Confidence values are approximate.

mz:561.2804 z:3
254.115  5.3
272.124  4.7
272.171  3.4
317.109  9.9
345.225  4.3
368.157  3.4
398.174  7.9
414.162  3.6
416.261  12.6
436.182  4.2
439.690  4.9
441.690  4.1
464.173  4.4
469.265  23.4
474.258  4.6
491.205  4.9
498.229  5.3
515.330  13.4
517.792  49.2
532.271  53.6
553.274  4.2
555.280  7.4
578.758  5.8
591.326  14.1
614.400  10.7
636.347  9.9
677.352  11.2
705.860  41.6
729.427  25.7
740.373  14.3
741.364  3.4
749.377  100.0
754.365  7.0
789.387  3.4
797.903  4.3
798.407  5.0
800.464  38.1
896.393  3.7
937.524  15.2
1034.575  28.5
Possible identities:
  SPSGGDFPHADVVAVAR (confidence 0.99)
Modified residues: none; Calculated monoisotopic mass: 1680.8220 Da; Error: -1.6 ppm; Intensity explained: 89%; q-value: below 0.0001; Source protein: Indole-3-glycerol phosphate synthase (trpC, Q1CZH5); Residues: 58-74; Precursor neutral mass: 1680.819 Da
Interpreted peaks: {"254.115": "b3-H2O", "272.124": "b3", "317.109": "int. SGGD", "345.225": "y3", "368.157": "b5-H2O", "414.162": "int. PSGGD", "416.261": "y4", "441.690": "b9(2+)", "469.265": "y9(2+)", "515.330": "y5", "517.792": "y10(2+)", "532.271": "y16(3+)", "555.280": "precursor-H2O(3+)", "591.326": "y11(2+)", "614.400": "y6", "677.352": "y13(2+)", "705.860": "y14(2+)", "729.427": "y7", "740.373": "y15-H2O(2+)", "749.377": "y15(2+)", "754.365": "b16(2+)", "789.387": "y16-NH3(2+)", "797.903": "y16(2+)", "798.407": "y16(2+) isotope", "800.464": "y8", "937.524": "y9", "1034.575": "y10"}

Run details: The material is from Myxococcus xanthus DK 1622. Experimental condition: strain: DK1622 background; material: cells. Peptides were generated by digestion with trypsin. The spectra come from Orbitrap Exploris 480, and fragmentation was by HCD.